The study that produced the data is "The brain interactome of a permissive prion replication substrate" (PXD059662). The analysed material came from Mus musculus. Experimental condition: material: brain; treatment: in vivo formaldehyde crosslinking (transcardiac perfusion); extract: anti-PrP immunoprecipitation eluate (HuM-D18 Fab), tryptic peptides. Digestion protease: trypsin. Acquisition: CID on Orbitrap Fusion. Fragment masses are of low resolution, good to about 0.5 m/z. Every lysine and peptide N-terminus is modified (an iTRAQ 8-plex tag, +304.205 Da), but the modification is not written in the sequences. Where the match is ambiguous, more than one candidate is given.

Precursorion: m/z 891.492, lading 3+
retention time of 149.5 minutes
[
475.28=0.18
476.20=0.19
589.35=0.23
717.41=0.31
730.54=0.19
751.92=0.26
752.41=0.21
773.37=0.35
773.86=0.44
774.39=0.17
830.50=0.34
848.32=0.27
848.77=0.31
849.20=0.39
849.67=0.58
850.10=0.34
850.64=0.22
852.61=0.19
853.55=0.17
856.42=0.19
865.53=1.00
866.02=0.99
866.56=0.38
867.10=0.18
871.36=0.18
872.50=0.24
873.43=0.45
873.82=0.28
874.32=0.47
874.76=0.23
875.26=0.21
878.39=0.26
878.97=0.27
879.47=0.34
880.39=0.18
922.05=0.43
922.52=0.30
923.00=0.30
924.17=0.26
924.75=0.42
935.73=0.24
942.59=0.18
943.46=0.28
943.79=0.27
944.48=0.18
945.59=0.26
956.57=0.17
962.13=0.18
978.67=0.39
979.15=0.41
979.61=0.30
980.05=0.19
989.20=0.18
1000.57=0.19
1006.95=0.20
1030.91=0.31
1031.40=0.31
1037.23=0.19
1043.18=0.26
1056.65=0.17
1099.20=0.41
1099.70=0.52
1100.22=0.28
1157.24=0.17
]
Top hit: NQILNLTTDNANILLQ[+0.9840]IDNAR
How sure: 0.65
Next best: NQILNLTTDNANILLQIDN[+0.9840]AR - 0.20
Taxon: Homo sapiens
Neutral mass: 2671.454 Da
Annotation for the leading candidate:
y4 475.28
y6 717.41
b11++ 751.92
b4 773.37
y7 830.50
b13++ 865.53
b14++ 922.05
y8 943.46
b15++ 978.67
b6 1000.57
y18++ 1006.95
b16++ 1043.18
y9 1056.65
b17++ 1099.70
b18++ 1157.24